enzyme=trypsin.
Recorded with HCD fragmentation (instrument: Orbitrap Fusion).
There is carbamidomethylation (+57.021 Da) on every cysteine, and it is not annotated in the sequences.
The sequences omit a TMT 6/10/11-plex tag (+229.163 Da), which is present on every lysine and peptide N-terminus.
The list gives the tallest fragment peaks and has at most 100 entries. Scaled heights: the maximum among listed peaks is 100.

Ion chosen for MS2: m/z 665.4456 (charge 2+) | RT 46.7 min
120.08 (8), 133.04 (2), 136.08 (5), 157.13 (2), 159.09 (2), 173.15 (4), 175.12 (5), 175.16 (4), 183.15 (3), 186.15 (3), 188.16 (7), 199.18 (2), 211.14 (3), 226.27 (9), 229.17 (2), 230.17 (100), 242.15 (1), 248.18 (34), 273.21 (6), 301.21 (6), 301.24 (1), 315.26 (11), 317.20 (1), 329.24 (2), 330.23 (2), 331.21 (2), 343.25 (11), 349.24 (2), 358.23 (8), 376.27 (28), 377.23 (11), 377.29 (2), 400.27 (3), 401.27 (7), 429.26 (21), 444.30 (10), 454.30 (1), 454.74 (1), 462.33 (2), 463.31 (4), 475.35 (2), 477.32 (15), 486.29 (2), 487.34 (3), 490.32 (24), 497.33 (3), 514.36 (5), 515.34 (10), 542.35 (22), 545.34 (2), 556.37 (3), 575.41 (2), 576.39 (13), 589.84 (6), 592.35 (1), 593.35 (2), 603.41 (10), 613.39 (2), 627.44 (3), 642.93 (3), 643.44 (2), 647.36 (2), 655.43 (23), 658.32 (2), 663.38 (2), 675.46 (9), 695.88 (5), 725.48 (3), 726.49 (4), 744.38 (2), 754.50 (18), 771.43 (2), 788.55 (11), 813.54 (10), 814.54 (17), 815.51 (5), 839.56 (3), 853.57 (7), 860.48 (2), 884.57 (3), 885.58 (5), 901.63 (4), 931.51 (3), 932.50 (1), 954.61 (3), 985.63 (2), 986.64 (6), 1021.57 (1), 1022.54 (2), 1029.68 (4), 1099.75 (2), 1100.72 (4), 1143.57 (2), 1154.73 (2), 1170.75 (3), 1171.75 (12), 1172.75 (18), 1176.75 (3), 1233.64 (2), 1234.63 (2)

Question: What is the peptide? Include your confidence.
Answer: AGAILVVTK
Conf.: 99%
Alternative assignments: none close

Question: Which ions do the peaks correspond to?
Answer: 230.17 is whole tag, 376.27 is y1, 655.43 is b5, 542.35 is b4, 429.26 is b3, 754.50 is b6, 477.32 is y2, 576.39 is y3, 788.55 is y5, 515.34 is y8(2+), 675.46 is y4, 358.23 is b2, 853.57 is b7, 401.27 is a3, 301.21 is b1, 273.21 is a1, 514.36 is a4, 901.63 is y6, 1029.68 is y8, 954.61 is b8, 627.44 is a5, 330.23 is a2, 242.15 is int. GAI

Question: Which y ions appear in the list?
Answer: y1, y2, y3, y4, y5, y6 and y8.